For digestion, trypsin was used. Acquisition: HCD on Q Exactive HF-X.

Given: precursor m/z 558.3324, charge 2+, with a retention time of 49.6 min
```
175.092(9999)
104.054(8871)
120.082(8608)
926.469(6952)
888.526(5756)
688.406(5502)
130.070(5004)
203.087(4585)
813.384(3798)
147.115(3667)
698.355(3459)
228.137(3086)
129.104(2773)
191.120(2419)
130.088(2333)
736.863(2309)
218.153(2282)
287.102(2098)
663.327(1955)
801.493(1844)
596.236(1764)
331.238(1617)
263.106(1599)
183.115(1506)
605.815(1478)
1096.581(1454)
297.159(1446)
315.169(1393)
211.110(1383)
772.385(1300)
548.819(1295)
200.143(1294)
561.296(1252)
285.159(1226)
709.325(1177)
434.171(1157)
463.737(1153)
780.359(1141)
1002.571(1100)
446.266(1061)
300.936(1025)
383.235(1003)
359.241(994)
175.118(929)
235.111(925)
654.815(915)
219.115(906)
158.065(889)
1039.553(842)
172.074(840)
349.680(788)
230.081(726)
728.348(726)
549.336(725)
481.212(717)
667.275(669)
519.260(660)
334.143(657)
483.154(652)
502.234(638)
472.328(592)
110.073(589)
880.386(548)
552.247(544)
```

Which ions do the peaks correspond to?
[(888.526, "y8"), (688.406, "y6"), (228.137, "b2"), (801.493, "y7"), (297.159, "b3-H2O"), (315.169, "b3"), (211.110, "b2-NH3"), (200.143, "a2"), (1002.571, "y9"), (359.241, "y3"), (175.118, "y1"), (472.328, "y4")]

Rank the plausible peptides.
#1 LNSLESIALR, 99%
Probably co-isolated: MAFDNGILDHDDLAK (3+), giving y1 147.115, b2 203.087, y2 218.153, y3 331.238, y4 446.266, y5 561.296, y6 698.355, y7 813.384, y8 926.469, y9 1039.553, y10 1096.581